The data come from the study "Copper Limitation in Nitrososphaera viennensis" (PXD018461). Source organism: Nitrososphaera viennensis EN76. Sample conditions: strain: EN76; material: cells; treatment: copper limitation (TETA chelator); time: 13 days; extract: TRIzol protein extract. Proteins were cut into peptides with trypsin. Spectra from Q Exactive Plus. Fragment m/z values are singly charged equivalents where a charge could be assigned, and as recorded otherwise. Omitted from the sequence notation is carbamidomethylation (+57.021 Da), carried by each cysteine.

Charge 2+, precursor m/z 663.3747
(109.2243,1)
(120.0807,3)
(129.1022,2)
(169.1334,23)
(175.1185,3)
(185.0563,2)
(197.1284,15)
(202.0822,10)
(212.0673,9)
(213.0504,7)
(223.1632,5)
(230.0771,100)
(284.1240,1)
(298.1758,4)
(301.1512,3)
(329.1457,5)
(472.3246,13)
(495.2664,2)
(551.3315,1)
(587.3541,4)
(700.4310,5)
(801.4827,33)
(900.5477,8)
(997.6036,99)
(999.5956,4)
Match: DNVPVTIDAILR, 0.99
Error: -0.2 ppm
Share of listed intensity explained: 94%
Bond coverage: 8 of 11
Taxon: Nitrososphaera viennensis
Precursor neutral mass: 1324.735 Da
Order not fixed by the main ion series: D1-N2, A9-L11
Peak identities:
169.1334	int VP-CO
175.1185	y1
197.1284	int VP
202.0822	a2
212.0673	b2-H2O
213.0504	b2-NH3
230.0771	b2
298.1758	int PVT
301.1512	a3
329.1457	b3
472.3246	y4
587.3541	y5
700.4310	y6
801.4827	y7
900.5477	y8
997.6036	y9